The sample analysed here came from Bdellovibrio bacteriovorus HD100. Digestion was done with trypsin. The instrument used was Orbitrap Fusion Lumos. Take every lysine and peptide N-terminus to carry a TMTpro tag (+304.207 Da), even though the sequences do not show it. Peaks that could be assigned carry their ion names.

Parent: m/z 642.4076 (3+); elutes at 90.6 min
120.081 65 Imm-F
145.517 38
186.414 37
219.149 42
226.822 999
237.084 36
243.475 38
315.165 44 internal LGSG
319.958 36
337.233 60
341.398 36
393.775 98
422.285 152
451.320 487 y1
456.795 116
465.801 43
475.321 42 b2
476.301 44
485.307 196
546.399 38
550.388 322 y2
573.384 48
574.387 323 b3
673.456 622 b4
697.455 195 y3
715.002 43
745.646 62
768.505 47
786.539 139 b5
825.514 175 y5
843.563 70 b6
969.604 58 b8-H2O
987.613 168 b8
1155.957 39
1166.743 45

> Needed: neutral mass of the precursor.
From (m/z − 1.00728) × 3 we get 1924.201 Da.

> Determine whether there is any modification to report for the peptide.
No, none.

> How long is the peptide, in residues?
A total of 14 residues.

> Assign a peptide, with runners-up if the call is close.
IGVVLGSGLGAFVK
Chance of being right: 0.99
Could also be: none close

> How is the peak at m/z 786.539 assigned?
The ion b5 accounts for m/z 786.539: the first 5 residues (IGVVL), charge 1+.

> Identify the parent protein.
Purine nucleoside phosphorylase (B9G79_00440, A0A1Z3N3T5), residues 23 to 36; number of other genes with the same peptide: 1.

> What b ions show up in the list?
b2, b3, b4, b5, b6 and b8.

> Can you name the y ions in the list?
y1, y2, y3 and y5.